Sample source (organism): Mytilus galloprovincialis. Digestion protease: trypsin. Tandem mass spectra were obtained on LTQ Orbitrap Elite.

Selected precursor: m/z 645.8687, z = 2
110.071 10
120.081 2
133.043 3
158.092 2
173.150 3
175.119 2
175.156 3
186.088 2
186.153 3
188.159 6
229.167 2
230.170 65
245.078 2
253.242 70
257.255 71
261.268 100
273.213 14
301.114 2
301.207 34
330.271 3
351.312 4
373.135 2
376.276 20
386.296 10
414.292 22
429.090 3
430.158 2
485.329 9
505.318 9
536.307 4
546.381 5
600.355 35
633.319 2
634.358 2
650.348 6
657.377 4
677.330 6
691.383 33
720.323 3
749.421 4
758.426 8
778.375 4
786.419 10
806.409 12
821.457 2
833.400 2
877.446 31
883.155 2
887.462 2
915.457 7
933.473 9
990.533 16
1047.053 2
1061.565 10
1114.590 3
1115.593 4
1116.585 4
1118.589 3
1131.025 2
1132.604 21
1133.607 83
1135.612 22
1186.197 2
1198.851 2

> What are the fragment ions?
y1 +K(+229.16) 376.28; y2 +E 505.32; y3 +E 634.36; y4 +G 691.38; y5 +D 806.41; y6 +A 877.45; y7 +I 990.53; b1 +(+229.16)-A 301.21; b2 +I 414.29; b3 +A 485.33; b4 +D 600.36; b5 +G 657.38; b6 +E 786.42; b7 +E 915.46; a1 273.21; a2 386.30; a6 758.43; a7 887.46; ADGE internal 373.14; tag ion 230.17

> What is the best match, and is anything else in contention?
1) (+229.16)-AIADGEEK(+229.16) | 99%

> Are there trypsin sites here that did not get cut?
No, none.